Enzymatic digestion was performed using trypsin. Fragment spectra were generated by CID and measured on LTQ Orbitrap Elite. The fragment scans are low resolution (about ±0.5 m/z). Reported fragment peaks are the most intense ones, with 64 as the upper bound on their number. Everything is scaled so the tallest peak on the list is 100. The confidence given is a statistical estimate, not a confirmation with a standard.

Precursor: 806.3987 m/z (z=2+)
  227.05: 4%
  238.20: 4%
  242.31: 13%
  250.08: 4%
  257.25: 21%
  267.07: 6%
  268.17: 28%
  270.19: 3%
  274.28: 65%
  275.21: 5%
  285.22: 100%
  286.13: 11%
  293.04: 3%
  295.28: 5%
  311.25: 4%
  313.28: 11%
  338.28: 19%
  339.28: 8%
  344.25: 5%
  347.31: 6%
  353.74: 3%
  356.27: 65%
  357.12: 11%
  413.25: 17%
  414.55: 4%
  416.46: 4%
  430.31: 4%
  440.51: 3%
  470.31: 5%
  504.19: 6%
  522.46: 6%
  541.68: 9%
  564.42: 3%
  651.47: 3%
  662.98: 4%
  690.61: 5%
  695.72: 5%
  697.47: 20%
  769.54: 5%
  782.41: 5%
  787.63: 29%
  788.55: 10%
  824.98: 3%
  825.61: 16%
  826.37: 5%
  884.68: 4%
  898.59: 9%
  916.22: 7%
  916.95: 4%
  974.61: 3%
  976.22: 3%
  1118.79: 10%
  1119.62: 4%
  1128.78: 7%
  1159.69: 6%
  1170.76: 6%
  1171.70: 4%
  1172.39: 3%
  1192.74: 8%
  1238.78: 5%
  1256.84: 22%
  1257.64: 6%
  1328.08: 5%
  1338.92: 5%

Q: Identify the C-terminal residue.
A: K, lysine.

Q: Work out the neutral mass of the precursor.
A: In daltons, 1610.783, from (m/z − 1.00728) × 2.

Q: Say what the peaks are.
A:
347.31,y3 +VTK
690.61,y6 +PVM[Oxidation]
787.63,y7 +P
1159.69,y10 +EDQ
1256.84,y11 +P
285.22,b2 +FH
356.27,b3 +A
697.47,b6 +PED
825.61,b7 +Q
413.25,b7(2+)
1118.79,b10 +PPV
769.54,y7-H2O
898.59,y8-NH3
1238.78,y11-H2O
338.28,b3-H2O
564.42,b5-H2O
257.25,a2
357.12,b3+i
788.55,y7+i
1119.62,b10+i
1257.64,y11+i

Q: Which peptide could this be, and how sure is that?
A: FHAPEDQPPVM[Oxidation]VTK
Posterior probability: 0.99